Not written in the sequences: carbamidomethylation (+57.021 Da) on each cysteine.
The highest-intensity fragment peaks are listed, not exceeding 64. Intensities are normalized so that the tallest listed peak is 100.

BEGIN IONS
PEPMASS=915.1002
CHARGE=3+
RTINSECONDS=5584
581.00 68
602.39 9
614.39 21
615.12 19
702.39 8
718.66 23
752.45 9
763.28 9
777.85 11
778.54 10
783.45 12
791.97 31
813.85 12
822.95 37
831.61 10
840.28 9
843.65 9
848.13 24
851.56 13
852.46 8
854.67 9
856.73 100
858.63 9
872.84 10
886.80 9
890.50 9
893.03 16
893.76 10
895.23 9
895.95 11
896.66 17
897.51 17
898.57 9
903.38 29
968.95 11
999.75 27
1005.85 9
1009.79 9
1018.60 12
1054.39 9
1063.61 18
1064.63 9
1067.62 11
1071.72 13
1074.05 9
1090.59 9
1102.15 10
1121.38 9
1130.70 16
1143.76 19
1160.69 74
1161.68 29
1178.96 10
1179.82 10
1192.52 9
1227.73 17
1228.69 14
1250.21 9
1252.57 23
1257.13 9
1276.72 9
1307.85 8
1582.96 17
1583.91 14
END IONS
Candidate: FSQEEIKNMWAAFPPDVGGNVDYK selected as M+1
Posterior probability: 55%
Measured neutral mass: 2742.279 Da (M+1 peak)
What each peak is: 752.45 [y7] | 851.56 [y8] | 1063.61 [y10] | 1160.69 [y11] | 581.00 [y11^2] | 1307.85 [y12] | 718.66 [b12^2] | 1582.96 [b13] | 791.97 [b13^2] | 1090.59 [b9-17] | 1276.72 [b10-17] | 852.46 [y8 13C] | 1064.63 [y10 13C] | 1161.68 [y11 13C] | 1583.91 [b13 13C]

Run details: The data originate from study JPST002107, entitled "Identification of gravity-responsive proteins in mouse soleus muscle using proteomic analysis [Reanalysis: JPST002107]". The sample analysed here came from Mus musculus. The peptides come from proteins digested with trypsin. Tandem mass spectra were obtained on LTQ Orbitrap Elite by means of CID fragmentation. Low-resolution MS/MS; allow 0.5 m/z on fragment masses.